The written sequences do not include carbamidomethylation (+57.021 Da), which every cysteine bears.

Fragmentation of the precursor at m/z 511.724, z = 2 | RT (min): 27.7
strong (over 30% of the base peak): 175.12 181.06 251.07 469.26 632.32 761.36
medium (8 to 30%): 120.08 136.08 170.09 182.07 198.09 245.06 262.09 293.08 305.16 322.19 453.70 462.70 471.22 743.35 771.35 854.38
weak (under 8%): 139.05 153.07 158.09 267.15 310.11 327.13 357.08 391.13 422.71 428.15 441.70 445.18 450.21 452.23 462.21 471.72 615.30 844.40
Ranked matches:
* NM(ox)EYFFR	99%
Calculated mass: 1021.4328 Da
Explained intensity: 62%
Protein: Glucose-1-phosphate adenylyltransferase, GlgD subunit (glgD, D5RDM0)
Residues: 106-112
Protein's organism: Fusobacterium nucleatum
Observed mass: 1021.433 Da
Residues the ladder does not order: N1-M2
Peak assignments: 175.12 -> y1, 322.19 -> y2, 469.26 -> y3, 632.32 -> y4, 761.36 -> y5, 262.09 -> b2, 391.13 -> b3, 158.09 -> y1-17, 305.16 -> y2-17, 452.23 -> y3-17, 615.30 -> y4-17, 743.35 -> y5-18, 844.40 -> y6-64, 198.09 -> b2-64, 245.06 -> b2-17, 327.13 -> b3-64, 120.08 -> immonium F, 136.08 -> immonium Y

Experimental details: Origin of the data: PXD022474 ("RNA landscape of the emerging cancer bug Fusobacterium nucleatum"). This one is from Fusobacterium nucleatum subsp. nucleatum ATCC 23726. Sample details: strain: ATCC 23726. Protein cleavage by trypsin. Acquisition: HCD on Orbitrap Fusion.